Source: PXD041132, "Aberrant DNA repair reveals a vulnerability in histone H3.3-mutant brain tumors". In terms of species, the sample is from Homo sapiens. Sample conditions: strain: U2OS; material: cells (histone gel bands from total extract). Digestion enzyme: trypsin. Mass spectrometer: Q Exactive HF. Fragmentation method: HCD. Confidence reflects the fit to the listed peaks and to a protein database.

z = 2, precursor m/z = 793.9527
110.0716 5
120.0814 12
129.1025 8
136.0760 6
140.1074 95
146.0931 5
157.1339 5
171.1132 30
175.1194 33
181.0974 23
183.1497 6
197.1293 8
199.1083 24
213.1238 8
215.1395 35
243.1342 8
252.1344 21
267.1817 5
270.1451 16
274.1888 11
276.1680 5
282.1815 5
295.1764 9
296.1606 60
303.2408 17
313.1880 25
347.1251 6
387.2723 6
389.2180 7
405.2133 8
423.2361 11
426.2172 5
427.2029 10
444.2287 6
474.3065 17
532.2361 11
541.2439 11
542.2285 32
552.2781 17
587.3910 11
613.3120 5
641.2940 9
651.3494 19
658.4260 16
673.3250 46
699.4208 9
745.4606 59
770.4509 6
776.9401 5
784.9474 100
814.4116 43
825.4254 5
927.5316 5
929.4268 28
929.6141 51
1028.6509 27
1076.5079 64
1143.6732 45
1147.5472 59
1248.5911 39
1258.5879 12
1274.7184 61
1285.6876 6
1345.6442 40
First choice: QK[Propionyl]MDVK[Propionyl]SALSIVR
Probability: 90%
Elemental formula: C69H123N19O21S | Monoisotopic mass: 1585.8862 Da | Error: +2.9 ppm | Intensity explained: 40% | Protein match: Dual specificity protein phosphatase 3 (DUSP3, P51452) | Protein's organism: Homo sapiens | Measured neutral mass: 1585.891 Da | Order taken from the database: Q1-K2, V5-K6
Peak assignments:
110.0716 5 none
120.0814 12 none
129.1025 8 none
136.0760 6 none
140.1074 95 none
146.0931 5 none
157.1339 5 none
171.1132 30 none
175.1194 33 y1
181.0974 23 none
183.1497 6 none
197.1293 8 none
199.1083 24 none
213.1238 8 none
215.1395 35 none
243.1342 8 none
252.1344 21 none
267.1817 5 none
270.1451 16 none
274.1888 11 y2
276.1680 5 none
282.1815 5 none
295.1764 9 b2-H2O
296.1606 60 b2-NH3
303.2408 17 none
313.1880 25 b2
347.1251 6 none
387.2723 6 y3
389.2180 7 none
405.2133 8 none
423.2361 11 none
426.2172 5 b3-H2O
427.2029 10 b3-NH3
444.2287 6 b3
474.3065 17 y4
532.2361 11 none
541.2439 11 b4-H2O
542.2285 32 b4-NH3
552.2781 17 none
587.3910 11 y5
613.3120 5 none
641.2940 9 b5-NH3
651.3494 19 none
658.4260 16 y6
673.3250 46 none
699.4208 9 none
745.4606 59 y7
770.4509 6 none
776.9401 5 none
784.9474 100 parent-H2O^2
814.4116 43 none
825.4254 5 b6-NH3
927.5316 5 none
929.4268 28 none
929.6141 51 none
1028.6509 27 y9
1076.5079 64 none
1143.6732 45 y10
1147.5472 59 none
1248.5911 39 none
1258.5879 12 none
1274.7184 61 y11
1285.6876 6 none
1345.6442 40 none